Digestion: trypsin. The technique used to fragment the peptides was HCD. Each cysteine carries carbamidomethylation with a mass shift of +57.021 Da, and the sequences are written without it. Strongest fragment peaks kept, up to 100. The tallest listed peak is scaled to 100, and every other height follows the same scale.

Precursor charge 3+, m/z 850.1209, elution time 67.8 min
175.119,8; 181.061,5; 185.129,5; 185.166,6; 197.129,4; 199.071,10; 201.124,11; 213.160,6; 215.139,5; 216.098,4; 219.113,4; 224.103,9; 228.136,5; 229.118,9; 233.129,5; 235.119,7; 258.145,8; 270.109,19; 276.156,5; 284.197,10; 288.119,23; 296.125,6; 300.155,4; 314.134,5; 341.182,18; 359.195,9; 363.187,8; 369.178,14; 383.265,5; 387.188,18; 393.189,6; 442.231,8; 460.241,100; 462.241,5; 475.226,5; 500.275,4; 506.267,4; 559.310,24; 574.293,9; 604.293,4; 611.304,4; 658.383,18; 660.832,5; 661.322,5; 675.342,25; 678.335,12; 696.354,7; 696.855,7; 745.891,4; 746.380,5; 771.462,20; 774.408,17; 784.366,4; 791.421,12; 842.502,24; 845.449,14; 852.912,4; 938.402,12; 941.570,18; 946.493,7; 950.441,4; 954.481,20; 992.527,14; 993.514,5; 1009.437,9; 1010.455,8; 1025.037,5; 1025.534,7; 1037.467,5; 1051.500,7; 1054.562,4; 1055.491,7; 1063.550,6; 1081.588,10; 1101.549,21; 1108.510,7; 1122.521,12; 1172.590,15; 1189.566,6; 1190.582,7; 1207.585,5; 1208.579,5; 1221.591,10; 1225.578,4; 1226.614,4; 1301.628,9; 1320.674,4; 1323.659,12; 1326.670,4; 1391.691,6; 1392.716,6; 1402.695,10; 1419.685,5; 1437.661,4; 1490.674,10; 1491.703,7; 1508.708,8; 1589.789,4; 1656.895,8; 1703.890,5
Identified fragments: 460.24 y4, 842.50 y8, 559.31 y5, 288.12 b3, 771.46 y7, 270.11 b3-H2O, 941.57 y9, 658.38 y6, 387.19 b4, 369.18 b4-H2O, 1490.67 b15-H2O, 1081.59 y21^2, 284.20 internal AVI, 199.07 b2-H2O, 359.20 a4, 1656.90 y16, 1508.71 b15, 363.19 y3, 258.15 y2-H2O, 442.23 y4-H2O, 1025.53 y20^2 iso1, 393.19 internal ASPH, 296.13 internal PSE-H2O, 383.27 internal VVAI, 276.16 y2, 314.13 internal PSE, 1025.04 y20^2, 1437.66 b14, 500.28 b5, 300.16 internal EAV
Proposed sequence: ESAVIASPHPDFGEAVVAIVVPSEK (very strong)
Calculated monoisotopic mass: 2547.3221 Da | Precursor mass error: +7.4 ppm | Matched intensity: 44% | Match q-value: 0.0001 | Measured neutral mass: 2547.341 Da